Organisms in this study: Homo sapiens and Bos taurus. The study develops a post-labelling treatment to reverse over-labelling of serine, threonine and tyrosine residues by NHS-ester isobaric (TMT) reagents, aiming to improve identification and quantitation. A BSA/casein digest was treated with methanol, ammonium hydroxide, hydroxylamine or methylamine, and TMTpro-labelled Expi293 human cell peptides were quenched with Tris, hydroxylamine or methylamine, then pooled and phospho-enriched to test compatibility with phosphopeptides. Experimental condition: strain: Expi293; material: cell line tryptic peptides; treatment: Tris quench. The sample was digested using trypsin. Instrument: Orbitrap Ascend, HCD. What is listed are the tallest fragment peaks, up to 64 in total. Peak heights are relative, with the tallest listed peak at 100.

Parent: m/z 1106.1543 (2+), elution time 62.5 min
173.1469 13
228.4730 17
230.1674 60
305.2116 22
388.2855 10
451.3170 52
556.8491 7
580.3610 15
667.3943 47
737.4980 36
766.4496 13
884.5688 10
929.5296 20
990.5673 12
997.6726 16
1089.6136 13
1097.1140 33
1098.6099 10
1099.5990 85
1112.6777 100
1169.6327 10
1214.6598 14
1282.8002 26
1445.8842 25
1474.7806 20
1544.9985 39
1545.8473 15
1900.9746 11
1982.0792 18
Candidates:
1. [+304.2071]-K[+304.2071]FLDGIYVSEK[+304.2071], 99%
Modified residues: a TMTpro tag on the N-terminus, a TMTpro tag on K1 and a TMTpro tag on K11; Molecular formula: C85[13C]21H170N16[15N]6O27; Error: -8.7 ppm; Bonds covered: 8 of 10; Order not fixed by the main ion series: K1-F2, G5-I6
Assigned peaks: tag ion at 305.21, y1 at 451.32, y2 at 580.36, y3 at 667.39, y4 at 766.45, b2 at 884.57, y5 at 929.53, b3 at 997.67, b4 at 1112.68, y8 at 1214.66, b6 at 1282.80, b7 at 1445.88